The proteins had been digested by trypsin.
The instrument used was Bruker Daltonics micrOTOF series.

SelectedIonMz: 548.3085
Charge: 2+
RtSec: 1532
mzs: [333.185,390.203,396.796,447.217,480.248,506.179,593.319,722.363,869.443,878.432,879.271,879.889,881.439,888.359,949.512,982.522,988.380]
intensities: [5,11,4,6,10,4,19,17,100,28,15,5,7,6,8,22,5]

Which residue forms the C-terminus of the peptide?
The residue is lysine (K).

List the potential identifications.
1. IIFELFADK [99%]

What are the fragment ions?
390.203: internal IFE
480.248: y4
593.319: y5
722.363: y6
869.443: y7
949.512: b8
982.522: y8

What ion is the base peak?
It is y7 at m/z 869.443: the last 7 residues (FELFADK), charge 1+.

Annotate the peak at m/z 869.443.
m/z 869.443: y7, the last 7 residues (FELFADK), charge 1+.

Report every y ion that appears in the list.
y4, y5, y6, y7 and y8.